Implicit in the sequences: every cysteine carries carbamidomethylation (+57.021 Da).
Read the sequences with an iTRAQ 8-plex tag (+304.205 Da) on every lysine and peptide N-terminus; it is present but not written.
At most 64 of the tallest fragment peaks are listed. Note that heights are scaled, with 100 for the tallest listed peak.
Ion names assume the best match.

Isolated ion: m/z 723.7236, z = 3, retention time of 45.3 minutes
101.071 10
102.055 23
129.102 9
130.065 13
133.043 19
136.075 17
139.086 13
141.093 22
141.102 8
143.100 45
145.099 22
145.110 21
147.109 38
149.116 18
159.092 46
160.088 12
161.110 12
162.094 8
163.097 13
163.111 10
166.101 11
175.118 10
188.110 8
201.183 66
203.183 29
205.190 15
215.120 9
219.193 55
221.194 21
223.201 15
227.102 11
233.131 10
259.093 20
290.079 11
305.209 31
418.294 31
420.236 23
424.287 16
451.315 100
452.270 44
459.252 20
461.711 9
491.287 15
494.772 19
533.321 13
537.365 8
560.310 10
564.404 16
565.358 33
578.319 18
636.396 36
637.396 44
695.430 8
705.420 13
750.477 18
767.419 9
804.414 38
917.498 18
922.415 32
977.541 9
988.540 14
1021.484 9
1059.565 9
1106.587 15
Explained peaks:
451.315 → y1+
637.396 → y2+
750.477 → y3+
491.287 → b1+
578.319 → b2+
804.414 → b4+
917.498 → b5+
988.540 → b6+
1059.565 → b7+
560.310 → b2-H2O+
102.055 → imm. E
133.043 → imm. C(cam)
159.092 → imm. W
305.209 → cleaved tag
Sequences that fit: {"WSPELAAACELWK": "very high"}
PTMs: only the fixed ones
Formula: C86[13C]14H153N23[15N]2O26S
Backbone bonds with an ion: 9 of 12
Protein: Ribulose bisphosphate carboxylase large chain (cbbL, B0JVL8)
Residues whose order the peaks leave open: P3-E4, A8-E10

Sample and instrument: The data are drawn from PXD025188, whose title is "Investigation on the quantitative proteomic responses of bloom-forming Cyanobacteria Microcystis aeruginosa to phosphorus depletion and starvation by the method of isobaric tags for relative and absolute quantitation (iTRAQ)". Origin (species): Microcystis aeruginosa. Recorded for this sample: strain: FACHB-905; material: cells; medium: BG-11 with varied phosphorus; time: 7 days; mixed conditions: phosphorus 5.4 mg/L (2 replicates), 0.054 mg/L (3 replicates), 0 mg/L (3 replicates); fraction: SCX fraction 5. Cleavage enzyme: trypsin. Spectra were recorded on Q Exactive HF using HCD fragmentation.